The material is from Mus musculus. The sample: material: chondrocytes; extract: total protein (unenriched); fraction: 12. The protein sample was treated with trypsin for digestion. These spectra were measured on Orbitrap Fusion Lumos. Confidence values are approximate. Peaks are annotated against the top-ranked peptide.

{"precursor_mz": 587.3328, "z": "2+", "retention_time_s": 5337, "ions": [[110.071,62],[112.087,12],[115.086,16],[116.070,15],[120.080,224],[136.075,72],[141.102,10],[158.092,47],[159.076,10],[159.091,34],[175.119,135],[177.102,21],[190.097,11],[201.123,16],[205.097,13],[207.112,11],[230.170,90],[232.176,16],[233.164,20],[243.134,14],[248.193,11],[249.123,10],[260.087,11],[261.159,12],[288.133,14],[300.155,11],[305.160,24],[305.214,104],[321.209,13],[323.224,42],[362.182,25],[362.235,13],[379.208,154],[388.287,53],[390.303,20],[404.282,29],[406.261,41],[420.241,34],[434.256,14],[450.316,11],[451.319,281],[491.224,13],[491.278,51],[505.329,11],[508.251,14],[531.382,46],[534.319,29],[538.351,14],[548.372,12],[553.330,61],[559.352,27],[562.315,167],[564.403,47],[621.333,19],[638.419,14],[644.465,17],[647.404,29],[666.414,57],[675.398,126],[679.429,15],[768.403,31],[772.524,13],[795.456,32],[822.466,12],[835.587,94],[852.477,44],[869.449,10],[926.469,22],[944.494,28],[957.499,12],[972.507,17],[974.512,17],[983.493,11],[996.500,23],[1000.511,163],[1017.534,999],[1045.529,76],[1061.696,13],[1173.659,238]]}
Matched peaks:
175.119,y1
379.208,y3
508.251,y4
621.333,y5
768.403,y6
406.261,b1
553.330,b2
666.414,b3
795.456,b4
852.477,b5
158.092,y1-NH3
305.160,y2-NH3
362.182,y3-NH3
491.224,y4-NH3
638.419,a3
1173.659,precursor
300.155,LEG internal
112.087,R-NH3 immonium
120.080,F immonium
305.214,whole tag
Candidate: [+304.2071]-TFLEGFR, probability 99%
Modified residues: a TMTpro tag on the N-terminus
Chemical formula: C49[13C]7H85N11[15N]2O14
Precursor mass error: -0.3 ppm
Matched intensity: 30%
Backbone bonds with an ion: 6 of 6
From protein: Brefeldin A-inhibited guanine nucleotide-exchange protein 2 (Arfgef2, A2A5R2)
Neutral mass: 1172.651 Da
Residues whose order the peaks leave open: none